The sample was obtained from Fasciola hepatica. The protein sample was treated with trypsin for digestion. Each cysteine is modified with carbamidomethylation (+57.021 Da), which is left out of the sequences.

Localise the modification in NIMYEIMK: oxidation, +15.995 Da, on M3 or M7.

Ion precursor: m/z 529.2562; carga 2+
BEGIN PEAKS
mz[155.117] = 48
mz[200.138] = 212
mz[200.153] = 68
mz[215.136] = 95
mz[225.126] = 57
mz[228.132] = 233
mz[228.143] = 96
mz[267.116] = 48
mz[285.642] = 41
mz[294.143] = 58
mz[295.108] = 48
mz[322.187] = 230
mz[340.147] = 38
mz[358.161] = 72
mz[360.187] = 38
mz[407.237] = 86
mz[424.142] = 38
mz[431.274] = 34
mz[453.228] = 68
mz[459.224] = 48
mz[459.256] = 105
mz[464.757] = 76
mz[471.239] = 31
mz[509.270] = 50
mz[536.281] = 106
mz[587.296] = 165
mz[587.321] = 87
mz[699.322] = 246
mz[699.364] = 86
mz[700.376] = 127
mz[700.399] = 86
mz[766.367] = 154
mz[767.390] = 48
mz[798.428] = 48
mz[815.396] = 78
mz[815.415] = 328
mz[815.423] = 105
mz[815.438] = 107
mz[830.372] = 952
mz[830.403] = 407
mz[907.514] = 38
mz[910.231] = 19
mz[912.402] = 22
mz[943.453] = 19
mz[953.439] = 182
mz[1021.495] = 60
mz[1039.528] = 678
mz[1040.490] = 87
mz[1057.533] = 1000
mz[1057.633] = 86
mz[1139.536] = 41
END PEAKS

Putting the modification on M7 matches y3 at 407.237, y4 at 536.281 and y5 at 699.322; putting it on M3 does not. NIMYEIM[Oxidation]K, with M7 as the site.

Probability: 99%
Explained peaks:
830.372: y6
699.322: y5
228.132: b2
200.138: a2
536.281: y4
407.237: y3
294.143: y2
943.453: y7